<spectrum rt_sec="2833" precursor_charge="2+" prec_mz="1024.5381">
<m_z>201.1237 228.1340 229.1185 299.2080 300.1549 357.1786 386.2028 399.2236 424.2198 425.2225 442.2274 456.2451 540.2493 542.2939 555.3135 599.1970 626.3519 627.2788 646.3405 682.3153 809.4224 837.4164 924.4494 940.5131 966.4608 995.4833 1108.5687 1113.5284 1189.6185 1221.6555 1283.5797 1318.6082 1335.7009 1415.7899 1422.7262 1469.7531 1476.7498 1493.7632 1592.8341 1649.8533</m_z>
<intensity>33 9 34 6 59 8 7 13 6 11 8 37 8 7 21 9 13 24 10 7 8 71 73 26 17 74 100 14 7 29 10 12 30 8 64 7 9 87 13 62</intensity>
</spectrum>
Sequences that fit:
  DIAVGVASNIIASPISDFMK 0.99
Mods: none | Calculated mass: 2047.0660 Da | Share of listed intensity explained: 87% | Backbone bonds with an ion: 15 of 19 | Measured neutral mass: 2047.062 Da
Assigned peaks: {"y3": 425.2225, "y4": 540.2493, "y5": 627.2788, "y7": 837.4164, "y8": 924.4494, "y9": 995.4833, "y10": 1108.5687, "y11": 1221.6555, "y12": 1335.7009, "y13": 1422.7262, "y14": 1493.7632, "y15": 1592.8341, "y16": 1649.8533, "b2": 229.1185, "b3": 300.1549, "b4": 399.2236, "b5": 456.2451, "b6": 555.3135, "b7": 626.3519, "b10": 940.5131, "y14-NH3": 1476.7498, "b9-H2O": 809.4224, "a2": 201.1237, "NI internal": 228.1340, "ASNI internal": 386.2028}

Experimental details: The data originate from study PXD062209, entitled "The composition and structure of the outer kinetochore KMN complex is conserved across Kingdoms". Taxon: Arabidopsis thaliana. Recorded for this sample: material: cell suspension culture; extract: GSrhino affinity purification, on-bead digest. Cleaved with trypsin. These spectra were measured on Q Exactive.